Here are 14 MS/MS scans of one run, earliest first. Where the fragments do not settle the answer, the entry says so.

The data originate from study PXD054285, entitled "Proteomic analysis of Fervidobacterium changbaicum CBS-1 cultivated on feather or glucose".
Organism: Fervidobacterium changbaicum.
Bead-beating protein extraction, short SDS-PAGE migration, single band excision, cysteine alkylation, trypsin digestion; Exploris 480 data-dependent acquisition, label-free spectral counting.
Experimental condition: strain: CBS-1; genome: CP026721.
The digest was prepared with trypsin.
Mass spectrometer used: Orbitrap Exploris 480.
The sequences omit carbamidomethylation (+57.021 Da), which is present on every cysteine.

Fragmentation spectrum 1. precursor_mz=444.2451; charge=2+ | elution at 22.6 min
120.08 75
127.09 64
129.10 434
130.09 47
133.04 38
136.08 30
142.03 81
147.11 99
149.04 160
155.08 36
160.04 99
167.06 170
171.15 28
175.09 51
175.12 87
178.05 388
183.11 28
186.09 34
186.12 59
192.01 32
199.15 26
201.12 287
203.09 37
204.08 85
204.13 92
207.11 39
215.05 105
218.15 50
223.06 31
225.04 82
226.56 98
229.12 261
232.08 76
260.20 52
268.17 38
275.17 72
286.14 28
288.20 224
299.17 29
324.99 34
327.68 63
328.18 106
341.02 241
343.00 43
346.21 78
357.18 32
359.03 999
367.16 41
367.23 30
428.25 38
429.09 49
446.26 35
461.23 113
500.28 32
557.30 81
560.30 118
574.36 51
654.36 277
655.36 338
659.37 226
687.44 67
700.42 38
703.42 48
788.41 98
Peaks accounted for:
- 147.11: y1
- 204.13: y2
- 275.17: y3
- 346.21: y4
- 461.23: y5
- 560.30: y6
- 659.37: y7
- 788.41: y8
- 229.12: b2
- 328.18: b3
- 129.10: y1-H2O
- 130.09: y1-NH3
- 186.12: y2-H2O
- 201.12: a2
- 286.14: VDA internal
- 357.18: VDAA internal
Putative IDs:
1. VEVVDAAGK - very high, 99%
Mods: none | Formula: C38H66N10O14 | Neutral mass: 886.476 Da

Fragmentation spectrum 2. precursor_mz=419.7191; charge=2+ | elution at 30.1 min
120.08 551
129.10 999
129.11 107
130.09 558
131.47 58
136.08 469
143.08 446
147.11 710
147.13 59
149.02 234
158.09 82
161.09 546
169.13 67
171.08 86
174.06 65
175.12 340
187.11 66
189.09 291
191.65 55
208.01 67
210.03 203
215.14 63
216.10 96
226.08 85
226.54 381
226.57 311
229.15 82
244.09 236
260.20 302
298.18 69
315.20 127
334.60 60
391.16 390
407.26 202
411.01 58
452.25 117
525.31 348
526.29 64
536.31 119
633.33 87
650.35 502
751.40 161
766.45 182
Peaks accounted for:
- 147.11: y1
- 260.20: y2
- 407.26: y3
- 536.31: y4
- 650.35: y5
- 751.40: y6
- 189.09: b2
- 129.10: y1-H2O
- 130.09: y1-NH3
- 633.33: y5-NH3
- 171.08: b2-H2O
- 161.09: a2
- 216.10: TN internal
- 226.08: NE-H2O internal
- 244.09: NE internal
- 391.16: NEF internal
- 120.08: imm F
Putative IDs:
1. STNEFLK - very high, 99%
Mods: none | Formula: C37H59N9O13 | Neutral mass: 837.424 Da

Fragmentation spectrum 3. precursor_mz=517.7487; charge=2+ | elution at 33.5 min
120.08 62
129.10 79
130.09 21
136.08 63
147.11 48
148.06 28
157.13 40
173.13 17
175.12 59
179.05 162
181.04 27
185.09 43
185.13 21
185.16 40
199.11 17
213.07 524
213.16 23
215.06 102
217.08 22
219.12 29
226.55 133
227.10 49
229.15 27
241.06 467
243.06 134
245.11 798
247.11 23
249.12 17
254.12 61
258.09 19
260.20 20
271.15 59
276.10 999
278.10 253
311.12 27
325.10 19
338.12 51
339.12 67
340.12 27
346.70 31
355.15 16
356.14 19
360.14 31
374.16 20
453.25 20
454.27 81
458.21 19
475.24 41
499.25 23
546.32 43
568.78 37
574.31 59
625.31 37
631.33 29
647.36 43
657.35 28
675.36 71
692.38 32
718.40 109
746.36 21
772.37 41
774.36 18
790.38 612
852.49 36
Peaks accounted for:
- 148.06: y1
- 245.11: y2
- 360.14: y3
- 271.15: b2
- 475.24: b4
- 574.31: b5
- 675.36: b6
- 790.38: b7
- 227.10: y2-H2O
- 254.12: b2-NH3
- 458.21: b4-NH3
- 657.35: b6-H2O
- 772.37: b7-H2O
- 546.32: a5
- 647.36: a6
- 120.08: imm F
Putative IDs:
1. NRFGVTDPE - very high, 99%
Mods: none | Formula: C44H67N13O16 | Neutral mass: 1033.483 Da

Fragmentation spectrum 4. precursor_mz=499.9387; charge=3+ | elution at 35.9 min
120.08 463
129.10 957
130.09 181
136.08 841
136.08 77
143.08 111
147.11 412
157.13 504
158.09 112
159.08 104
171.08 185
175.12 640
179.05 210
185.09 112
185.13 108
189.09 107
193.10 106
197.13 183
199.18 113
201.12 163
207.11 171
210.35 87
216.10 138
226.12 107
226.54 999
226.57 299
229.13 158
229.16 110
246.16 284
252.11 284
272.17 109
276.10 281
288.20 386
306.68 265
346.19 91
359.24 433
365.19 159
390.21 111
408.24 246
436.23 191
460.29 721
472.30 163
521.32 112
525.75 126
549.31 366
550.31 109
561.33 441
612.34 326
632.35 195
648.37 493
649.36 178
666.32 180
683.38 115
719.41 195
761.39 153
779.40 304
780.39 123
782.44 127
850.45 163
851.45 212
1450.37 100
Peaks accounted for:
- 175.12: y1
- 648.37: y6
- 719.41: y7
- 185.13: b2
- 436.23: b4
- 549.31: b5
- 779.40: b7
- 390.21: b7²⁺
- 850.45: b8
- 158.09: y1-NH3
- 632.35: b6-H2O
- 761.39: b7-H2O
- 157.13: a2
- 408.24: a4
- 365.19: LNH internal
Putative IDs:
1. ALNHITEAATTLSR - high, 90%
Mods: none | Formula: C63H108N20O22 | Neutral mass: 1496.794 Da

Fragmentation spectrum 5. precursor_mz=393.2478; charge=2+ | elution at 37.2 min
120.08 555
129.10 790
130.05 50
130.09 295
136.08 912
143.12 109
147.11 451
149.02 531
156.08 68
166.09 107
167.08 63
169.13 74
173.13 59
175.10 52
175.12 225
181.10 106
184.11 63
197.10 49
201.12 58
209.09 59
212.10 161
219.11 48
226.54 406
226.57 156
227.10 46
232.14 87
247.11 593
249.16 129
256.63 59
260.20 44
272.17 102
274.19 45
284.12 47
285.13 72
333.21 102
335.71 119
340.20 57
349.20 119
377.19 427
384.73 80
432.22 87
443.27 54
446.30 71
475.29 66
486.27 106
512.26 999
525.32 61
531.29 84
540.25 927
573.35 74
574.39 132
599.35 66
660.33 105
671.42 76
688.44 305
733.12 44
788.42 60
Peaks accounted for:
- 147.11: y1
- 333.21: y3
- 446.30: y4
- 574.39: y5
- 688.44: y6
- 212.10: b2
- 340.20: b3
- 129.10: y1-H2O
- 130.09: y1-NH3
- 671.42: y6-NH3
- 184.11: a2
- 384.73: precursor-NH3²⁺
Putative IDs:
1. PNKLSVK - very high, 98%
Mods: none | Formula: C35H64N10O10 | Neutral mass: 784.481 Da

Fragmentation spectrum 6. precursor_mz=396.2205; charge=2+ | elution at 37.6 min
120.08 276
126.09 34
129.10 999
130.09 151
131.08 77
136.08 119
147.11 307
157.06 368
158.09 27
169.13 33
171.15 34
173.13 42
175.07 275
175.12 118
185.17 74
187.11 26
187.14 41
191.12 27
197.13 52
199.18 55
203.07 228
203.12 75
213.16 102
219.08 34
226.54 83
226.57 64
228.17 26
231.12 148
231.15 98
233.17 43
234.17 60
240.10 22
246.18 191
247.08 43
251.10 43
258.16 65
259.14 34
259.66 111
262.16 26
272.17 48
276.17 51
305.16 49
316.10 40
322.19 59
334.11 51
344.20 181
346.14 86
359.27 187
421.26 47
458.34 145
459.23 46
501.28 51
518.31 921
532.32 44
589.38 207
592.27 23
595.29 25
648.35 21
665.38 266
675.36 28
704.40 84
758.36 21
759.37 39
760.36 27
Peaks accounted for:
- 147.11: y1
- 246.18: y2
- 359.27: y3
- 458.34: y4
- 589.38: y5
- 704.40: y6
- 203.07: b2
- 334.11: b3
- 129.10: y1-H2O
- 130.09: y1-NH3
- 228.17: y2-H2O
- 316.10: b3-H2O
- 175.07: a2
- 344.20: MVL internal
- 346.14: DMV internal
- 459.23: DMVL internal
Putative IDs:
1. SDMVLVK - very high, 99%
Mods: none | Formula: C34H62N8O11S | Neutral mass: 790.426 Da

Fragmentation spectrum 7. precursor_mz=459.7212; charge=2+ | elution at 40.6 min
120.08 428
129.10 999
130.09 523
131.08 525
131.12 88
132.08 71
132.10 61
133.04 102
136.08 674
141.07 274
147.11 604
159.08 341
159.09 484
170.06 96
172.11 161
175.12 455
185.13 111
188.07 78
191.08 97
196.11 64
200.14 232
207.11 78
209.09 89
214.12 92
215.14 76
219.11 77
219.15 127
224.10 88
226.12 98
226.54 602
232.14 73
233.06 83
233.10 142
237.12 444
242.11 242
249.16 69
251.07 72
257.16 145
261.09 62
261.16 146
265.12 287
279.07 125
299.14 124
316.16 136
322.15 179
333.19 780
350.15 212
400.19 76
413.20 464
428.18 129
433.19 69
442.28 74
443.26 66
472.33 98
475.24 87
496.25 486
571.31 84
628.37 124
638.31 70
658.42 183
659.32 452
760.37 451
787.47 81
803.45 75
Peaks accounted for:
- 147.11: y1
- 333.19: y2
- 496.25: y3
- 659.32: y4
- 760.37: y5
- 159.08: b2
- 129.10: y1-H2O
- 130.09: y1-NH3
- 316.16: y2-NH3
- 141.07: b2-H2O
- 242.11: b3-H2O
- 131.08: a2
- 237.12: TY-CO internal
- 265.12: TY internal
- 322.15: YW-CO internal
- 350.15: YW internal
- 428.18: TYY internal
- 136.08: imm Y
- 159.09: imm W
- 132.08: a2 isotope
Putative IDs:
1. GTTYYWK - very high, 99%
Mods: none | Formula: C45H59N9O12 | Neutral mass: 917.428 Da

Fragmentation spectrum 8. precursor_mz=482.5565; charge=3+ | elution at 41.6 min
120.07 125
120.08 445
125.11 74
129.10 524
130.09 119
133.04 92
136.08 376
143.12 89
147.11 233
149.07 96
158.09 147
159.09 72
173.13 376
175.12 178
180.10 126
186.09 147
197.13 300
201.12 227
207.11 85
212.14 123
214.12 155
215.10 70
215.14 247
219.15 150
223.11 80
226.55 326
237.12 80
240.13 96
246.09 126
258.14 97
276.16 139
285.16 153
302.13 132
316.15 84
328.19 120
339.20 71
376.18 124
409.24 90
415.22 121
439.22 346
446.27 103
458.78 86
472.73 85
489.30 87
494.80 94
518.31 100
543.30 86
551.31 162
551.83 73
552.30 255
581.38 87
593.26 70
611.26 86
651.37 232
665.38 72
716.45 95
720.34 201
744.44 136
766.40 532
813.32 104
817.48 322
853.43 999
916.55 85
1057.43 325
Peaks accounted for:
- 175.12: y1
- 611.26: y4
- 813.32: y6
- 1057.43: y8
- 593.26: y9²⁺
- 158.09: y1-NH3
- 197.13: b2-CH4SO
- 120.08: imm F
- 133.04: imm C(cam)
Putative IDs:
1. IM(+15.99)KPFSDECFR - moderate, 70%
Neutral mass: 1444.648 Da

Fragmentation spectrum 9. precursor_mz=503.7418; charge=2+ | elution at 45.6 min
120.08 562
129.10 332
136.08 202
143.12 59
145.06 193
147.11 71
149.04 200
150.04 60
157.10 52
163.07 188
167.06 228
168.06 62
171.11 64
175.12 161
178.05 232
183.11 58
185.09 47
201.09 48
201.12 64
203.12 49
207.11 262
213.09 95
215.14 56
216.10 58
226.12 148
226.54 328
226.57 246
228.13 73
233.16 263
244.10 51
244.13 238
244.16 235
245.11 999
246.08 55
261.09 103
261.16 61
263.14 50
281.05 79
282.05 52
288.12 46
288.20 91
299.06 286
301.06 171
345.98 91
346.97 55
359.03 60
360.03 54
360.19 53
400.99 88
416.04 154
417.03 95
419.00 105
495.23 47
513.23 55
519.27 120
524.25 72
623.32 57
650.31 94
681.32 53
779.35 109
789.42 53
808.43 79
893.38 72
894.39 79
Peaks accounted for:
- 175.12: y1
- 519.27: y4
- 650.31: y5
- 779.35: y6
- 228.13: b2
- 495.23: precursor-NH3²⁺
Putative IDs:
1. LNEMGWTR - high, 90%
Mods: none | Formula: C43H67N13O13S | Neutral mass: 1005.469 Da

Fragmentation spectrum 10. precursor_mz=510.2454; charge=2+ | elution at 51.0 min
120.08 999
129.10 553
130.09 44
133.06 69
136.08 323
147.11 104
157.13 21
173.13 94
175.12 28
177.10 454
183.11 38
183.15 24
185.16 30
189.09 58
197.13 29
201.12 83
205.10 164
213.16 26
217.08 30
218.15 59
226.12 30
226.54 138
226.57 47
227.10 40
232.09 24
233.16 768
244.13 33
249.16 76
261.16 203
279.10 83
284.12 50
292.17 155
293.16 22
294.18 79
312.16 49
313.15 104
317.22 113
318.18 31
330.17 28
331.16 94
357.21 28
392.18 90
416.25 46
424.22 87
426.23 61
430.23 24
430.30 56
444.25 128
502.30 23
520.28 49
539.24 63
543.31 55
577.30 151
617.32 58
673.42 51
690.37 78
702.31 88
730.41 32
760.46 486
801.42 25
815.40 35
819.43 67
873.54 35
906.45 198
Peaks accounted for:
- 133.06: y1
- 261.16: y2
- 424.22: y3
- 539.24: y4
- 702.31: y5
- 815.40: y6
- 205.10: b2
- 318.18: b3
- 244.13: y2-NH3
- 177.10: a2
- 392.18: IYD internal
- 120.08: imm F
- 136.08: imm Y
Putative IDs:
1. GFIYDYKN - high, 85%
Mods: none | Formula: C49H66N10O14 | Neutral mass: 1018.476 Da

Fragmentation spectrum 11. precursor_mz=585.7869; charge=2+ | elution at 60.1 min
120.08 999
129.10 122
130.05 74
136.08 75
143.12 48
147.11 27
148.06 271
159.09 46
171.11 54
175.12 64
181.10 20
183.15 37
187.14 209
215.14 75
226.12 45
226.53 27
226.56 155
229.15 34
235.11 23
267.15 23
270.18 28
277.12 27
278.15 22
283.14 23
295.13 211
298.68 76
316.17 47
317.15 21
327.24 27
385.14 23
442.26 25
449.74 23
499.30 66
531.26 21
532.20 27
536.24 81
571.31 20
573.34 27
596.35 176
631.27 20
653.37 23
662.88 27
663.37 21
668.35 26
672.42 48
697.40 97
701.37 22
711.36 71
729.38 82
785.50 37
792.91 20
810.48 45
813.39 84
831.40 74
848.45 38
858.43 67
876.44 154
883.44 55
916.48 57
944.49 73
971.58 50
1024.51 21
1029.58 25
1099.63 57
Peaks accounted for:
- 148.06: y1
- 295.13: y2
- 327.24: b3
- 442.26: b4
- 571.31: b5
- 729.38: b7
- 876.44: b8
- 130.05: y1-H2O
- 277.12: y2-H2O
- 711.36: b7-H2O
- 858.43: b8-H2O
- 848.45: a8
- 120.08: imm F
Putative IDs:
1. KVVDEGTFFE - very high, 99%
Mods: none | Formula: C54H79N11O18 | Neutral mass: 1169.559 Da

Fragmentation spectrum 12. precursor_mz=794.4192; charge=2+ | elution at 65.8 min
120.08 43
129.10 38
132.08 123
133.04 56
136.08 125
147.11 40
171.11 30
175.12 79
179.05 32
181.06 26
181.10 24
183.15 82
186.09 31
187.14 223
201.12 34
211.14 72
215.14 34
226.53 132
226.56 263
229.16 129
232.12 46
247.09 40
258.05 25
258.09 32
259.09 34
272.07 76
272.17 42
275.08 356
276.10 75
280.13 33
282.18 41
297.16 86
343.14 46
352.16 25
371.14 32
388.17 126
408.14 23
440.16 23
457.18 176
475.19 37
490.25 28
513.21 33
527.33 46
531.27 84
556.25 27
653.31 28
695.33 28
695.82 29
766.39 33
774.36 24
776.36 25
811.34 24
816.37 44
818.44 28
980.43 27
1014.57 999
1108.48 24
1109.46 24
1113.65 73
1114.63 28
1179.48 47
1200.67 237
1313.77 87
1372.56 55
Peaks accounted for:
- 175.12: y1
- 527.33: y5
- 818.44: y7
- 1014.57: y9
- 1113.65: y10
- 1200.67: y11
- 1313.77: y12
- 275.08: b2
- 388.17: b3
- 475.19: b4
- 258.05: b2-NH3
- 371.14: b3-NH3
- 457.18: b4-H2O
- 556.25: b5-H2O
- 653.31: b6-H2O
- 247.09: a2
- 201.12: IS internal
- 133.04: imm C(cam)
- 136.08: imm Y
Putative IDs:
1. NCISVPVYQPVGVR - very high, 99%
Mods: only the fixed ones | Formula: C70H114N20O20S | Neutral mass: 1586.824 Da

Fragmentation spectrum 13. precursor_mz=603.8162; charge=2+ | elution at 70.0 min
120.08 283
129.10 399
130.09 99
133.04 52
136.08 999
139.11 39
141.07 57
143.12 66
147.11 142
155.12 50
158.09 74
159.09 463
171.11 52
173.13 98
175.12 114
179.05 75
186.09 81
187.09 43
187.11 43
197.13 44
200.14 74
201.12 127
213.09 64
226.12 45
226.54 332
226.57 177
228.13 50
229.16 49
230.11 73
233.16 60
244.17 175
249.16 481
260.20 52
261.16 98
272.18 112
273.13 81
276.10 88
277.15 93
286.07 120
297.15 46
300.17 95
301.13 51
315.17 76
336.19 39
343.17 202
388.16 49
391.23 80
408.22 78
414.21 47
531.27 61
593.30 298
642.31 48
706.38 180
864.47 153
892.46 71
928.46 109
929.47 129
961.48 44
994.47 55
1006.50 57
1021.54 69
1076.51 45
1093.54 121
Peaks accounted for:
- 147.11: y1
- 261.16: y2
- 408.22: y3
- 593.30: y5
- 297.15: y5²⁺
- 706.38: y6
- 892.46: y7
- 1006.50: y8
- 1093.54: y9
- 201.12: b2
- 315.17: b3
- 129.10: y1-H2O
- 130.09: y1-NH3
- 1076.51: y9-NH3
- 928.46: b8-H2O
- 929.47: b8-NH3
- 173.13: a2
- 414.21: NWL internal
- 120.08: imm F
- 159.09: imm W
Putative IDs:
1. ISNWLGQFNK - very high, 99%
Mods: none | Formula: C56H83N15O15 | Neutral mass: 1205.618 Da

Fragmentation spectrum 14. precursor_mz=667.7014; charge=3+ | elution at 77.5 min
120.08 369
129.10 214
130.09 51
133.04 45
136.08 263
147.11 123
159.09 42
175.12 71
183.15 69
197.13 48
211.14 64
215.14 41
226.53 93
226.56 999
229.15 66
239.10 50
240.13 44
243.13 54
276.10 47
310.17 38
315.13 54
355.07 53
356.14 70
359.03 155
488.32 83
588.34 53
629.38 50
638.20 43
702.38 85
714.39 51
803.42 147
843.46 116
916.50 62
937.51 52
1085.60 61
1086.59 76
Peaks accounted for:
- 147.11: y1
- 588.34: y5
- 702.38: y6
- 803.42: y7
- 916.50: y8
- 488.32: b4
- 843.46: b7
- 1085.60: b9
- 129.10: y1-H2O
- 130.09: y1-NH3
- 356.14: PEE internal
- 120.08: imm F
- 1086.59: b9 isotope
Putative IDs:
1. KFVLPEELELTNAQEIK - high, 90%
Mods: none | Formula: C91H149N21O29 | Neutral mass: 2000.082 Da